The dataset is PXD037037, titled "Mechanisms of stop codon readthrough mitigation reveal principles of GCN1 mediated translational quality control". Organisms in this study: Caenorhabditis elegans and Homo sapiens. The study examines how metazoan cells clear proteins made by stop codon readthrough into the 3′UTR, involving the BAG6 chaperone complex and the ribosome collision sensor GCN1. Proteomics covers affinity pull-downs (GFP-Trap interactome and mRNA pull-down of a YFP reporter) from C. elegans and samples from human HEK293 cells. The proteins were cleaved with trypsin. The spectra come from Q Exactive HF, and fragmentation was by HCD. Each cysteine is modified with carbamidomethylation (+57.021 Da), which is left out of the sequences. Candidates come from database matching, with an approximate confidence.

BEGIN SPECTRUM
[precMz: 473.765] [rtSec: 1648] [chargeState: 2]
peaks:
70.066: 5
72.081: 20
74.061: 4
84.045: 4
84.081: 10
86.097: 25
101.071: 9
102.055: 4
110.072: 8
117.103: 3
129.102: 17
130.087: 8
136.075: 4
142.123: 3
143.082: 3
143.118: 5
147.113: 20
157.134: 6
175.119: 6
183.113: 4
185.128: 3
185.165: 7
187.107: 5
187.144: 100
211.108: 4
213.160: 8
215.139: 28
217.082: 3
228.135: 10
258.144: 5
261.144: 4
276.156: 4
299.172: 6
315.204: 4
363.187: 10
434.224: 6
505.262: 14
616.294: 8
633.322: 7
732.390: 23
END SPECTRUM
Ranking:
* TIVQAASEK: 99%
Modified residues: none; Molecular formula: C40H71N11O15; Taxon: Caenorhabditis elegans; Observed mass: 945.515 Da; Order taken from the database: T1-I2
Peak annotations: 72.08 (immonium V) | 74.06 (a1) | 84.05 (immonium E-H2O) | 84.08 (immonium K-NH3) | 86.10 (immonium L/I) | 101.07 (immonium Q) | 102.06 (immonium E) | 129.10 (y1-H2O) | 130.09 (y1-NH3) | 143.08 (int(AA)) | 147.11 (y1) | 185.17 (int(IV-CO)) | 187.14 (a2) | 213.16 (int(IV)) | 215.14 (b2) | 217.08 (int(SE)) | 228.14 (int(VQ)) | 258.14 (y2-H2O) | 276.16 (y2) | 299.17 (int(VQA)) | 363.19 (y3) | 434.22 (y4) | 505.26 (y5) | 616.29 (y6-NH3) | 633.32 (y6) | 732.39 (y7)